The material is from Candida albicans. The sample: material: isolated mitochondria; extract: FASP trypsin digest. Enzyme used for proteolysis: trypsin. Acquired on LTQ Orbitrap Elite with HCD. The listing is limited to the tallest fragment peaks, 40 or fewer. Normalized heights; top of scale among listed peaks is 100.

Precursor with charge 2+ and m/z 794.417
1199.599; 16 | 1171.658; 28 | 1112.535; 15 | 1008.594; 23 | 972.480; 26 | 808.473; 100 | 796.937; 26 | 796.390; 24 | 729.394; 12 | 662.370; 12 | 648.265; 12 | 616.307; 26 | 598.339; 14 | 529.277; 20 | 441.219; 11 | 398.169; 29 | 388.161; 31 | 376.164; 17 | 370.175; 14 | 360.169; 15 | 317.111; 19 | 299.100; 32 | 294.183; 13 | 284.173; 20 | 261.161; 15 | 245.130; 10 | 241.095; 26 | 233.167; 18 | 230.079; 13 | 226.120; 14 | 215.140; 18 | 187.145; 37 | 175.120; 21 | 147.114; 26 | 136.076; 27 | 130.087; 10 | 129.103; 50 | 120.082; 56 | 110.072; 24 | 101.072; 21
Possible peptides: {"FLQNLNEISPQER": "confident, 99%"}
Mods: none | Elemental formula: C69H110N20O23 | Monoisotopic mass: 1586.8053 Da | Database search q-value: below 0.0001 | Organism: Candida albicans | Precursor neutral mass: 1586.819 Da
Identified fragments:
175.120  y1
529.277  y4
616.307  y5
729.394  y6
972.480  y8
1199.599  y10
261.161  b2
598.339  b5-H2O
233.167  a2
101.072  imm(Q)
120.082  imm(F)